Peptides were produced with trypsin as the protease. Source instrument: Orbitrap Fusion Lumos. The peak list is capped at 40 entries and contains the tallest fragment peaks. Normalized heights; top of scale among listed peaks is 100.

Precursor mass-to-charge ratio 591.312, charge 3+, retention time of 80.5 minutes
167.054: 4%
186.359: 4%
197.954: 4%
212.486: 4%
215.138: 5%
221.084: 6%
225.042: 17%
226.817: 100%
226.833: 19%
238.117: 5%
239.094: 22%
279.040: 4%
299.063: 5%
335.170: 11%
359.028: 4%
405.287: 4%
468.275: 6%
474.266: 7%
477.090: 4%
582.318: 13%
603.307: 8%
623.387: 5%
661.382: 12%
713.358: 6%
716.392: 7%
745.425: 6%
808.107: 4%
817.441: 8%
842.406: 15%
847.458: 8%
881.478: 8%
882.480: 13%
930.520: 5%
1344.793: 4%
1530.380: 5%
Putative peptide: [+304.2071]-YNMELTLEEAVR
Estimated probability: 99%
Close rivals: none found
PTMs: a TMTpro tag on the N-terminus | Molecular formula: C71[13C]7H127N17[15N]2O25S | Calculated mass: 1770.9147 Da | Share of listed intensity explained: 21% | Backbone bonds with an ion: 8 of 11 | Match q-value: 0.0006 | Residues whose order the peaks leave open: E9-R12
Ion assignments:
474.266: y4
603.307: y5
716.392: y6
817.441: y7
930.520: y8
468.275: b1
582.318: b2
713.358: b3
842.406: b4